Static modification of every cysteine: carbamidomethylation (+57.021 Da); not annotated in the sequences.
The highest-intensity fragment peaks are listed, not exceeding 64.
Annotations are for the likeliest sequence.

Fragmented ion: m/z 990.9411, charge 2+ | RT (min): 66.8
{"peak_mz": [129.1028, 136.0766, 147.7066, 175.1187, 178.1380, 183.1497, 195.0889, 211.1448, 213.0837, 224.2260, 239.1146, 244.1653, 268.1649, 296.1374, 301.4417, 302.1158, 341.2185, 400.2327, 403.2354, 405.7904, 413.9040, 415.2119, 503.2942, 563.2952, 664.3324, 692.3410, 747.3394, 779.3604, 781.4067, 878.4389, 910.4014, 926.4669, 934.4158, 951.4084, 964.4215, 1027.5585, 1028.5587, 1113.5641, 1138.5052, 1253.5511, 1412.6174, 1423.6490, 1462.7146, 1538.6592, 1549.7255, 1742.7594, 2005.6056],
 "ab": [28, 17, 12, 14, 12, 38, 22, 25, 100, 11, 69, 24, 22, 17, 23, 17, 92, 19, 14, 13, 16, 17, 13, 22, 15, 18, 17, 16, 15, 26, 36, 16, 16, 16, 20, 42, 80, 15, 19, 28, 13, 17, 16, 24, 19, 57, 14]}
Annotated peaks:
ion	m/z
y(1)	175.1187
y(4)	400.2327
y(5)	563.2952
y(6)	692.3410
y(7)	910.4014
y(9)	1138.5052
y(10)	1253.5511
y(12)	1423.6490
y(13)	1538.6592
y(15)	1742.7594
b(2)	239.1146
b(3)	296.1374
imm(Y)	136.0766
Sequence: THGFDGLDLDW[+31.9898]EYPGAR
Confidence: 0.90
Monoisotopic mass: 1979.8650 Da; Cleavages seen: 11 of 16; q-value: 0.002; Neutral mass: 1979.868 Da; Order taken from the database: T1-H2, G6-L7, L9-D10, P14-A16

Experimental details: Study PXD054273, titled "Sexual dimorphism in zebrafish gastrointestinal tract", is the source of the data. Sample species: Danio rerio. Sample details: material: gastrointestinal tract. Proteolysis: trypsin. For these measurements the instrument was Q Exactive HF and fragmentation was done by HCD.